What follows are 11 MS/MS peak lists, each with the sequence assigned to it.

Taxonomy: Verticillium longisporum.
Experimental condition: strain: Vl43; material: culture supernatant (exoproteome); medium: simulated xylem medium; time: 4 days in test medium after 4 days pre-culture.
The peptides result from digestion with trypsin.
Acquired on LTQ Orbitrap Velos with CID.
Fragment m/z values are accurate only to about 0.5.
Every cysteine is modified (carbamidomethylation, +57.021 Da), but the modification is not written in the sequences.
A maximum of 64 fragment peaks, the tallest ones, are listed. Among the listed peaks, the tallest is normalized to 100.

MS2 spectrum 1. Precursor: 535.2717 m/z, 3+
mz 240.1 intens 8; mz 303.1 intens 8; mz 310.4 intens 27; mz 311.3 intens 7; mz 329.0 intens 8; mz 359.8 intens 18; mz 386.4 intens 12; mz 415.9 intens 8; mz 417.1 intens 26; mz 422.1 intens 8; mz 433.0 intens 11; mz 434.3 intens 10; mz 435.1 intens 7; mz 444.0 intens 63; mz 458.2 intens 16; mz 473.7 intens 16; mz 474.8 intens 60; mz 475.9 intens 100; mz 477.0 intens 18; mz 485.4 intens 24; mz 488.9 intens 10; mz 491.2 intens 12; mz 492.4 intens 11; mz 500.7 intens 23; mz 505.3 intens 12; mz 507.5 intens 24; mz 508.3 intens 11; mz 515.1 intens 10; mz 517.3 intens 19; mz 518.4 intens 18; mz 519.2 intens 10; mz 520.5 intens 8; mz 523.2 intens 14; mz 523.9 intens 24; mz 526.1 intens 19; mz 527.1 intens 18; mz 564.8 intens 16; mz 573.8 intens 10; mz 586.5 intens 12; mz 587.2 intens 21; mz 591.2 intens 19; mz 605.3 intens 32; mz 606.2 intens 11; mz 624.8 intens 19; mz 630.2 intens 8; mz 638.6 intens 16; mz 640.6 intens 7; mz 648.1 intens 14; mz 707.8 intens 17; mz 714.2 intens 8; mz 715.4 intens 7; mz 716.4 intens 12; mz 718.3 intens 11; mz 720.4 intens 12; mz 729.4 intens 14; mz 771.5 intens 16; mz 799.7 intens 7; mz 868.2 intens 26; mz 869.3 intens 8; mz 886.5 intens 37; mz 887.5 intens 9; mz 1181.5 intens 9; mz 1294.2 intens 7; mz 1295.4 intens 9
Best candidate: ATGVEFLDGQYLYK - confident
Modified residues: none; Molecular formula: C75H110N16O23; Measured neutral mass: 1602.793 Da
Fragment annotation:
m/z 444.0: y7^2+
m/z 886.5: y7
m/z 605.3: b6
m/z 310.4: y2
m/z 417.1: b8^2+
m/z 500.7: y8^2+
m/z 359.8: b7^2+
m/z 771.5: y6
m/z 638.6: y10^2+
m/z 458.2: b5
m/z 729.4: b13^2+
m/z 648.1: b12^2+
m/z 716.4: y12^2+
m/z 386.4: y6^2+
m/z 586.5: y4
m/z 720.4: b13-H2O^2+
m/z 718.3: b7
m/z 606.2: b6 isotope
m/z 573.8: y9^2+
m/z 887.5: y7 isotope
m/z 1181.5: b11

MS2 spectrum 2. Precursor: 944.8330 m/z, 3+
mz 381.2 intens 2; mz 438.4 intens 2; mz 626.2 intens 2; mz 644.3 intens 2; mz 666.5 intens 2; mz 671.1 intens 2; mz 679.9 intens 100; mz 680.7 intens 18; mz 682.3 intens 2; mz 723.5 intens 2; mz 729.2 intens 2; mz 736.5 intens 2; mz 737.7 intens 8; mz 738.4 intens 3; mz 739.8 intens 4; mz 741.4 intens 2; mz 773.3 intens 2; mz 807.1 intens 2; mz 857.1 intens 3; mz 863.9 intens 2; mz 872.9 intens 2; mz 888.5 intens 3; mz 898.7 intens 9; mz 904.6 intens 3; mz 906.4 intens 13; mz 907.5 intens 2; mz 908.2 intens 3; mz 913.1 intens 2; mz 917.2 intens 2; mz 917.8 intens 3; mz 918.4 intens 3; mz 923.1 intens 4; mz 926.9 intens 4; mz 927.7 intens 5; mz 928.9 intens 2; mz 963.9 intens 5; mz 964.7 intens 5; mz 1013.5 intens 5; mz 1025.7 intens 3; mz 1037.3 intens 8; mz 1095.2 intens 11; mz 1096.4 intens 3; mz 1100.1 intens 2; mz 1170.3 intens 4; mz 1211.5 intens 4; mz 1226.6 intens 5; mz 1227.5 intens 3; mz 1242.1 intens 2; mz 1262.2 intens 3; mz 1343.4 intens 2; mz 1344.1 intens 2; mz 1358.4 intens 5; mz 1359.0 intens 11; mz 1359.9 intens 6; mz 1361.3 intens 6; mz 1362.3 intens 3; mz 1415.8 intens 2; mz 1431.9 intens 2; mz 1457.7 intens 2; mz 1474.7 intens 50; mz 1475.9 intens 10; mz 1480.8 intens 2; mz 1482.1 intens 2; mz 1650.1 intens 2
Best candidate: DGGVDTVYVMPNLIPPVTTVAQALAYK - probable
Modified residues: none; Molecular formula: C129H206N30O39S; Measured neutral mass: 2831.477 Da
Fragment annotation:
m/z 679.9: y13^2+
m/z 1474.7: b14
m/z 906.4: b9
m/z 1359.0: y26^2+ or y13
m/z 1095.2: y20^2+
m/z 1475.9: b14 isotope
m/z 898.7: y17^2+
m/z 1037.3: b10
m/z 963.9: y18^2+
m/z 1013.5: y19^2+
m/z 1226.6: b24^2+
m/z 1170.3: b23^2+
m/z 1262.2: b25^2+
m/z 644.3: b7
m/z 907.5: b9 isotope
m/z 381.2: y3

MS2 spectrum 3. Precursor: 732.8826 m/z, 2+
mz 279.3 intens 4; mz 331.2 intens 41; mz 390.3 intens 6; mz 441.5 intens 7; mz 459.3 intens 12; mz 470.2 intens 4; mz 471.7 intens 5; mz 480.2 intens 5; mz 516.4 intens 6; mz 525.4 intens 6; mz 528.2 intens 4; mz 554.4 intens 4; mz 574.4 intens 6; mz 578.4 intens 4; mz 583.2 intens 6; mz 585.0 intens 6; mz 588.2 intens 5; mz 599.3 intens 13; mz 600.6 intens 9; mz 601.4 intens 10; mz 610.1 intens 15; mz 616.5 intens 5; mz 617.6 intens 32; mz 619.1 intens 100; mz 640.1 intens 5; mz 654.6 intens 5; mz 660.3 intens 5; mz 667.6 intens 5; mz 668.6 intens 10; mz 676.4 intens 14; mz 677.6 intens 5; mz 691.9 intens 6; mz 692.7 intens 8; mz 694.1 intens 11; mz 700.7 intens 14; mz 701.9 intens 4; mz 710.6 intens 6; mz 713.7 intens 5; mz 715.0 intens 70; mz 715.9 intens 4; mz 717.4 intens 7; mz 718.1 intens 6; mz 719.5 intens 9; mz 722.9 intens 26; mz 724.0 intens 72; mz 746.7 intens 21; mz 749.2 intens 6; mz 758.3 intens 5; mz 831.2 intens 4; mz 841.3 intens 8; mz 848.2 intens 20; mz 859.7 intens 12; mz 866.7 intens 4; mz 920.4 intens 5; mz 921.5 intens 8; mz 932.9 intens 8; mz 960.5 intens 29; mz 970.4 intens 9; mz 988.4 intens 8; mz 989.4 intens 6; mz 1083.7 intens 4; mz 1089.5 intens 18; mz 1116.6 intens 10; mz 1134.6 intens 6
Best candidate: LDFETLEGTKPSK - confident
Modified residues: none; Molecular formula: C65H105N15O23; Measured neutral mass: 1463.751 Da
Fragment annotation:
m/z 619.1: y11^2+
m/z 724.0: parent-H2O^2+
m/z 331.2: y3
m/z 617.6: y6
m/z 960.5: y9
m/z 848.2: b7
m/z 1089.5: y10
m/z 610.1: y11-H2O^2+
m/z 676.4: y12^2+
m/z 599.3: y6-H2O
m/z 459.3: y4
m/z 859.7: y8
m/z 1116.6: b10-H2O
m/z 719.5: b6
m/z 988.4: b9-H2O
m/z 1134.6: b10
m/z 989.4: b9-H2O isotope
m/z 588.2: b5-H2O
m/z 578.4: a5

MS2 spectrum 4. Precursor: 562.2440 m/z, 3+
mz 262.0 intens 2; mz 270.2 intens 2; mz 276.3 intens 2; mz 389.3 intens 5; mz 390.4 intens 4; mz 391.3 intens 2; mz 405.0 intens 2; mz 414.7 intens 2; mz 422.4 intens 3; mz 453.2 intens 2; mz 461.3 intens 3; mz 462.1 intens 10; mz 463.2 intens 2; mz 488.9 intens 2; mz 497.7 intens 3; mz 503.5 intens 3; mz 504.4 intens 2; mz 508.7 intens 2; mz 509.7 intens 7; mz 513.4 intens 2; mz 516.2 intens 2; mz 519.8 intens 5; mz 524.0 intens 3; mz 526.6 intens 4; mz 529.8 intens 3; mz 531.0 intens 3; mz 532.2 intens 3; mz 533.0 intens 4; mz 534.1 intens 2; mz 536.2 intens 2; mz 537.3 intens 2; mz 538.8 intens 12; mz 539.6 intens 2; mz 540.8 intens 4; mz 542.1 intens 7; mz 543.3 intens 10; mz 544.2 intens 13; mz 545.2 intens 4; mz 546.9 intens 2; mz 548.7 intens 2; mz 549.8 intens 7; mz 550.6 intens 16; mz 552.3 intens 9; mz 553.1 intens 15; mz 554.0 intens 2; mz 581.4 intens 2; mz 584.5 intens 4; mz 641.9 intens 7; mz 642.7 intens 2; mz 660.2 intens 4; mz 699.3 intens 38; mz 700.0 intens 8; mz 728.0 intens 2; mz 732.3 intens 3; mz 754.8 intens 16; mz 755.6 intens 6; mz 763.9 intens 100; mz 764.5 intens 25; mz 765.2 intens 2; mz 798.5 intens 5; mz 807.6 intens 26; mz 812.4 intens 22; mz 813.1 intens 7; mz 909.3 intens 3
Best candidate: ASEDDEDDVSAEFKK - confident
Modified residues: none; Molecular formula: C69H105N17O32; Measured neutral mass: 1683.710 Da
Fragment annotation:
m/z 763.9: y13^2+
m/z 699.3: y12^2+
m/z 807.6: y14^2+
m/z 754.8: y13-H2O^2+
m/z 538.8: y14^3+
m/z 462.1: y8^2+
m/z 641.9: y11^2+
m/z 519.8: y9^2+
m/z 584.5: y10^2+

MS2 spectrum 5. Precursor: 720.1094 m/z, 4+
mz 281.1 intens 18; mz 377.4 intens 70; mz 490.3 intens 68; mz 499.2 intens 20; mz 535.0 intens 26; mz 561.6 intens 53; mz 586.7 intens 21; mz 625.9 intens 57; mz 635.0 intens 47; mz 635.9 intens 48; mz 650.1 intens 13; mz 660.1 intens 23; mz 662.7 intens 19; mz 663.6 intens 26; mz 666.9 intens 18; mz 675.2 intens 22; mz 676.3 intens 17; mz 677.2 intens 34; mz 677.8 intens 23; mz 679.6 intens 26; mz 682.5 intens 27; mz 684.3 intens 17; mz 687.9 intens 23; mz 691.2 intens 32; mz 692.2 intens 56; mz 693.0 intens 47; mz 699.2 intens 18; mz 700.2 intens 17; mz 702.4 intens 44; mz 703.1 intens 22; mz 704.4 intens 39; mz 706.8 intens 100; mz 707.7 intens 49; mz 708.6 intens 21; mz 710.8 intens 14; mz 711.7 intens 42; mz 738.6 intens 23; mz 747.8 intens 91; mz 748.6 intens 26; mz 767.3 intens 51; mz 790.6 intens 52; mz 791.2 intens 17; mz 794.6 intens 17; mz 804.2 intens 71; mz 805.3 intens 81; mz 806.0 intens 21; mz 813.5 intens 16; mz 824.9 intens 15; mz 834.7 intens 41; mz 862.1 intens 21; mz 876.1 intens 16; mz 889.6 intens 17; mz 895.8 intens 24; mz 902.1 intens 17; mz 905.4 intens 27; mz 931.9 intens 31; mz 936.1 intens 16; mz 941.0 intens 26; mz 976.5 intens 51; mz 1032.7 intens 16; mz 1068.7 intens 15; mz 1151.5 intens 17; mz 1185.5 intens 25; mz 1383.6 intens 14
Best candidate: YFAANDLGTDTVLLLDSAADSYAITTR - probable
Modified residues: none; Molecular formula: C127H197N31O45; Measured neutral mass: 2876.408 Da
Fragment annotation:
m/z 747.8: b14^2+
m/z 377.4: y3
m/z 490.3: y4
m/z 561.6: y5
m/z 976.5: b19^2+
m/z 635.9: y12^2+
m/z 691.2: b13^2+
m/z 905.4: b17^2+ or y17^2+
m/z 682.5: b6
m/z 535.0: y10^2+ or b10^2+
m/z 862.1: b16^2+
m/z 794.6: y7-NH3
m/z 1068.7: y10 or b10

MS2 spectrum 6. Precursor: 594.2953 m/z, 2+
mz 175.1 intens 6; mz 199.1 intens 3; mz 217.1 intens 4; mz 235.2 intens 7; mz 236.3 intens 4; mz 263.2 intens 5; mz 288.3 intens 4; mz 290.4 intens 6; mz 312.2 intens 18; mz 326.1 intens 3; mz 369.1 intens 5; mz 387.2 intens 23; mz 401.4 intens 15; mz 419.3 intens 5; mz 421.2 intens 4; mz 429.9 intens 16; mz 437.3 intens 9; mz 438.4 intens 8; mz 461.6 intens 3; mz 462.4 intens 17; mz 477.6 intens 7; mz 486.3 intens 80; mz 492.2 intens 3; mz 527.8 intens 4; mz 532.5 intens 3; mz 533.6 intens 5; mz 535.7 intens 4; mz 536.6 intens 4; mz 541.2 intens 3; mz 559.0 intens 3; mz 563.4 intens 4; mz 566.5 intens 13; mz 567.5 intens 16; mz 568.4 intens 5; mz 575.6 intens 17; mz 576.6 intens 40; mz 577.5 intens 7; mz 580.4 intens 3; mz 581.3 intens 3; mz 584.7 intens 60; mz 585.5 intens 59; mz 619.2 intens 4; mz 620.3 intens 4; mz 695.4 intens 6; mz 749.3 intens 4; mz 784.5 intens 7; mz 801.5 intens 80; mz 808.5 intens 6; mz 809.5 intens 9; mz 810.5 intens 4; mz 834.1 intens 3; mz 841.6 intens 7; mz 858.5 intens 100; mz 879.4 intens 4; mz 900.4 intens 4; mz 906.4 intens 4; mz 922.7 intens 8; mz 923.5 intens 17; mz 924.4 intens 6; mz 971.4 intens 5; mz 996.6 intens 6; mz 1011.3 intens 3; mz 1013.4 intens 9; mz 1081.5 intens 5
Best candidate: DTLGPNGNMIR - confident
Modified residues: none; Molecular formula: C48H82N16O17S; Measured neutral mass: 1186.576 Da
Fragment annotation:
m/z 858.5: y8
m/z 486.3: y9^2+
m/z 801.5: y7
m/z 387.2: b4
m/z 312.2: b3-H2O
m/z 429.9: y8^2+
m/z 401.4: y7^2+ or y3-H2O
m/z 1013.4: b10
m/z 784.5: y7-NH3
m/z 996.6: b10-NH3
m/z 175.1: y1
m/z 971.4: y9
m/z 369.1: b4-H2O
m/z 419.3: y3
m/z 288.3: y2
m/z 900.4: b9
m/z 217.1: b2
m/z 581.3: b6-NH3
m/z 580.4: b6-H2O
m/z 199.1: b2-H2O

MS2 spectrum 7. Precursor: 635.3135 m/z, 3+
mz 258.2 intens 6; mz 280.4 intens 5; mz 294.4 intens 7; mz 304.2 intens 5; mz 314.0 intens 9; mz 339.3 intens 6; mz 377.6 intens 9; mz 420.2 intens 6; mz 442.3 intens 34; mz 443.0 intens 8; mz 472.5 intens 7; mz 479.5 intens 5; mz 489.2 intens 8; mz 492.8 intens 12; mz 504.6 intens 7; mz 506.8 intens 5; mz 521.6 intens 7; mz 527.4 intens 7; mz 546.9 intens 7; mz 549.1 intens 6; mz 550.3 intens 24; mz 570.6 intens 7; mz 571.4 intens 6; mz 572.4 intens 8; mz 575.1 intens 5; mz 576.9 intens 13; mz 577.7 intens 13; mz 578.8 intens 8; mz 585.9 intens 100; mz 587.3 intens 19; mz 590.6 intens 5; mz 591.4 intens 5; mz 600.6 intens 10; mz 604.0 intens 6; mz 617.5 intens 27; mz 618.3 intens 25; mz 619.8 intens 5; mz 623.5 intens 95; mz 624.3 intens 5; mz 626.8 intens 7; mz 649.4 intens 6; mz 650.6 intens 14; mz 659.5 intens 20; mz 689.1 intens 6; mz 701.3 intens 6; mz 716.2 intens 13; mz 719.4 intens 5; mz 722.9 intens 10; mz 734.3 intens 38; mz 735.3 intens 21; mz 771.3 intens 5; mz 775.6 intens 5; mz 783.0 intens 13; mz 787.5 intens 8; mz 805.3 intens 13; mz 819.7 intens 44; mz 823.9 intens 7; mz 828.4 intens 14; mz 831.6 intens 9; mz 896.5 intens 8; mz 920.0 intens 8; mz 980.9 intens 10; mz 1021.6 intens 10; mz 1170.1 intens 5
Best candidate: FTPQIFADTPYTSLM(ox)R - confident
Modified residues: oxidation on M15; Molecular formula: C87H130N20O26S; Measured neutral mass: 1902.919 Da
Fragment annotation:
m/z 585.9: y10^2+
m/z 623.5: y5
m/z 819.7: y14-H2O^2+
m/z 734.3: b6
m/z 442.3: y7^2+
m/z 550.3: y9^2+
m/z 659.5: y11^2+
m/z 587.3: b5
m/z 828.4: y14^2+
m/z 716.2: y12^2+
m/z 576.9: y10-H2O^2+
m/z 805.3: b7
m/z 783.0: b14-H2O^2+
m/z 492.8: y8^2+
m/z 1021.6: b9
m/z 787.5: b7-H2O
m/z 304.2: y2-H2O

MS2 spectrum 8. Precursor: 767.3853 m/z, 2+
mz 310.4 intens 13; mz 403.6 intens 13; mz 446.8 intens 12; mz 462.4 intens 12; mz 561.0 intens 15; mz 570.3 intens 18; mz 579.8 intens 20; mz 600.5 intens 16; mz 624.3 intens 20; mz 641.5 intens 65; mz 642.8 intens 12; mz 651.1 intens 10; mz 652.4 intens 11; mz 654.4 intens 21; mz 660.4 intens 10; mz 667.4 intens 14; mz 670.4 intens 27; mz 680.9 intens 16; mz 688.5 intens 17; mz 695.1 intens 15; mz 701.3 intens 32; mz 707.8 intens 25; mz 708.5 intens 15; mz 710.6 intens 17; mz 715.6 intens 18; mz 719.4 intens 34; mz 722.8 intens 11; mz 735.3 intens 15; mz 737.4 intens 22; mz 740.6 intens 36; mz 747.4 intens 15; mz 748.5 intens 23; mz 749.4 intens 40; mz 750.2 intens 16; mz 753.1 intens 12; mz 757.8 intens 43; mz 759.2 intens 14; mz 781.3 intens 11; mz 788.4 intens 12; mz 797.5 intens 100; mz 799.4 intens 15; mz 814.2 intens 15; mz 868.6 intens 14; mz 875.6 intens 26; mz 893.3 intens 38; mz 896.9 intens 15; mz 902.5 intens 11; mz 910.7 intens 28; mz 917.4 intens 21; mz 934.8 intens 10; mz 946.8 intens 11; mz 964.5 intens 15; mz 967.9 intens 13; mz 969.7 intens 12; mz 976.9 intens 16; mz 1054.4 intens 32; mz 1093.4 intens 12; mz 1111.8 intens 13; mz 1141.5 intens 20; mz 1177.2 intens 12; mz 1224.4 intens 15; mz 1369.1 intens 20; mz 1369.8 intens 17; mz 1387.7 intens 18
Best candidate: GTYASSGLGVAM(ox)LYK - confident
Modified residues: oxidation on M12; Molecular formula: C68H108N16O22S; Measured neutral mass: 1532.756 Da
Fragment annotation:
m/z 797.5: y7
m/z 641.5: y5
m/z 893.3: b10
m/z 740.6: y6
m/z 719.4: b8-H2O
m/z 1054.4: y10
m/z 910.7: y8
m/z 875.6: b10-H2O
m/z 737.4: b8
m/z 624.3: b7
m/z 1141.5: y11
m/z 570.3: y4
m/z 1387.7: b14
m/z 688.5: y13^2+
m/z 1369.8: b14-H2O
m/z 964.5: b11
m/z 310.4: y2
m/z 462.4: b5-H2O

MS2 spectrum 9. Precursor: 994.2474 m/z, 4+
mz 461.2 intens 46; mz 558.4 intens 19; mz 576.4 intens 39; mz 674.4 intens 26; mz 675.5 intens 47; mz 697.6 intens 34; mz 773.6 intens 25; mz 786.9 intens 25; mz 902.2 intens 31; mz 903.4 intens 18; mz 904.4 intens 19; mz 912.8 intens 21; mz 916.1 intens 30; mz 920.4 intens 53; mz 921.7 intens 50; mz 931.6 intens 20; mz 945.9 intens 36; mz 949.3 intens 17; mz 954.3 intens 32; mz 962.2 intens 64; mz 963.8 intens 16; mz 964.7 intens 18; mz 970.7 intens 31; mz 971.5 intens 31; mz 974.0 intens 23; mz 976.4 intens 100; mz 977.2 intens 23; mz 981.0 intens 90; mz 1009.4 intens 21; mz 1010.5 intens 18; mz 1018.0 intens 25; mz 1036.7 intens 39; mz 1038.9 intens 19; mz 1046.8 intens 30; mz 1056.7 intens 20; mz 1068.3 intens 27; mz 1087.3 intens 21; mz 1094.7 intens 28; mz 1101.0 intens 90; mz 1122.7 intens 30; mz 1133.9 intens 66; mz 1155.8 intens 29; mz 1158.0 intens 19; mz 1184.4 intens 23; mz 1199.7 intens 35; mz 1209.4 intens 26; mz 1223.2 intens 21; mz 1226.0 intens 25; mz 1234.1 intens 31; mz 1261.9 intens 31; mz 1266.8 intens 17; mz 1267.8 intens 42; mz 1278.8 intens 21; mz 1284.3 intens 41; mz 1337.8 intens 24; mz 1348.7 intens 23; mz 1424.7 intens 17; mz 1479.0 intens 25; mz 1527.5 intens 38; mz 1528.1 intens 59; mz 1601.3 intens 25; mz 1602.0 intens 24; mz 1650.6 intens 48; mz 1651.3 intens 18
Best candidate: LKNDILPLEYPYGTASTTGGSTSTVEGSDVFVVNGQTR - probable
Modified residues: none; Molecular formula: C173H273N45O62; Measured neutral mass: 3972.960 Da
Fragment annotation:
m/z 1528.1: b30^2+
m/z 920.4: y8
m/z 1650.6: b32^2+
m/z 461.2: y4
m/z 1284.3: b25^2+
m/z 1036.7: b9
m/z 1199.7: b10
m/z 697.6: b6
m/z 970.7: y19^2+
m/z 1046.8: b20^2+
m/z 674.4: y6
m/z 1018.0: b19^2+
m/z 773.6: y7
m/z 1601.3: b31^2+
m/z 1348.7: b26^2+
m/z 1184.4: b23^2+
m/z 1278.8: y12 or b11-H2O

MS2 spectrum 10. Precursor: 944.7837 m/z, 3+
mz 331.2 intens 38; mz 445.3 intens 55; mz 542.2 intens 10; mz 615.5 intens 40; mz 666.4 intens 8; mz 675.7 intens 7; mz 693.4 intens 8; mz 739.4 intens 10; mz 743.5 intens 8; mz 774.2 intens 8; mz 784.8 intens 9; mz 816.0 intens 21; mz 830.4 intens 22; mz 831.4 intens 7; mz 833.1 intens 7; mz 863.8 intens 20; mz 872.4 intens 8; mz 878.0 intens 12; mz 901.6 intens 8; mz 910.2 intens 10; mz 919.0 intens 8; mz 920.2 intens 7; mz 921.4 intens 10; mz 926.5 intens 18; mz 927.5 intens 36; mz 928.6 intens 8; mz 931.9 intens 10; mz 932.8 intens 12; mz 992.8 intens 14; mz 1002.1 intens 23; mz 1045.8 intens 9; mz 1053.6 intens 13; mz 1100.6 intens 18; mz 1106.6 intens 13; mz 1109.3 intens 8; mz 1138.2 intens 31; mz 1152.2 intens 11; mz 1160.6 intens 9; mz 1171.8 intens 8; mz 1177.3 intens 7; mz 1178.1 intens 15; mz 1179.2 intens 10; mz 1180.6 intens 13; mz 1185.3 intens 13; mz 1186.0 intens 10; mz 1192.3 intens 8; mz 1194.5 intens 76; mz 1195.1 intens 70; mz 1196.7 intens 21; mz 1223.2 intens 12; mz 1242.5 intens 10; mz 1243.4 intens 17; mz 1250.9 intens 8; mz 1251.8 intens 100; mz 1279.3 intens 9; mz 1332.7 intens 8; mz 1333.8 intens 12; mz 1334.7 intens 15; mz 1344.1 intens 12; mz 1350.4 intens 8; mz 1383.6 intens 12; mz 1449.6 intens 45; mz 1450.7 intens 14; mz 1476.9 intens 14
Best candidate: SNPAATQYDTETAVNYYLSQGINPSK - confident
Modified residues: none; Molecular formula: C123H186N32O45; Measured neutral mass: 2831.329 Da
Fragment annotation:
m/z 1251.8: b23^2+
m/z 1194.5: b22^2+
m/z 445.3: y4
m/z 1449.6: b14
m/z 615.5: y6
m/z 331.2: y3
m/z 1138.2: b21^2+
m/z 1002.1: b18^2+
m/z 830.4: y8
m/z 1196.7: y21^2+
m/z 863.8: b16^2+
m/z 1100.6: b20-H2O^2+
m/z 926.5: y9-NH3
m/z 1334.7: b25-H2O^2+
m/z 1450.7: b14 isotope
m/z 1106.6: y10
m/z 1383.6: y12
m/z 1223.2: y22-H2O^2+
m/z 1242.5: b23-H2O^2+
m/z 542.2: b6
m/z 1045.8: b19^2+
m/z 1350.4: b13
m/z 743.5: y7
m/z 675.7: b13^2+
m/z 831.4: y8 isotope

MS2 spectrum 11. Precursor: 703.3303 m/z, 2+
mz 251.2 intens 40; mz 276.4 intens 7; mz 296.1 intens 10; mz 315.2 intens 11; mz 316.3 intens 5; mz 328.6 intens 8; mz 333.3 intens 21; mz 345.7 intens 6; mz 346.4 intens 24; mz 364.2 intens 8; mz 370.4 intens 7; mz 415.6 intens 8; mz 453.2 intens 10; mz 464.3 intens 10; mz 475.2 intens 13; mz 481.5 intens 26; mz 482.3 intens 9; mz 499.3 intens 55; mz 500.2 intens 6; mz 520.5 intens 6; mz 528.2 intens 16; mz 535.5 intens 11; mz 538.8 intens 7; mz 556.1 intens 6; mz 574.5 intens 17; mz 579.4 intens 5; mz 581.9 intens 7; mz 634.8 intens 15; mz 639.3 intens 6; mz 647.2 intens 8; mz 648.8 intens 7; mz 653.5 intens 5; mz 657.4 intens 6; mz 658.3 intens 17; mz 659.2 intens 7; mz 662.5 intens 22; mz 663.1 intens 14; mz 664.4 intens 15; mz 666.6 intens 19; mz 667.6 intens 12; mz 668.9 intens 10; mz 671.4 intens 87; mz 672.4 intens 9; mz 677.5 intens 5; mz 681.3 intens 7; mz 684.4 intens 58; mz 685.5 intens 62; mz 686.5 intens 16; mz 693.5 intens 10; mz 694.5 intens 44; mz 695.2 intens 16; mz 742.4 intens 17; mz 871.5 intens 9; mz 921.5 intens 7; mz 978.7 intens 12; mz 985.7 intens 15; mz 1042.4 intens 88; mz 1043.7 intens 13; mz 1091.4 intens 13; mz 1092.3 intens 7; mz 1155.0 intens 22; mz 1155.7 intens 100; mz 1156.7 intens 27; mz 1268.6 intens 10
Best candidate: HLIGNEQEM(ox)YR - confident
Modified residues: oxidation on M9; Molecular formula: C59H92N18O20S; Measured neutral mass: 1404.646 Da
Fragment annotation:
m/z 1155.7: y9
m/z 1042.4: y8
m/z 694.5: parent-H2O^2+
m/z 251.2: b2
m/z 1156.7: y9 isotope
m/z 346.4: b3-H2O
m/z 742.4: y5
m/z 695.2: parent-NH3^2+
m/z 664.4: b6
m/z 634.8: y10^2+
m/z 985.7: y7
m/z 535.5: b5
m/z 1268.6: y10
m/z 871.5: y6
m/z 364.2: b3
m/z 921.5: b8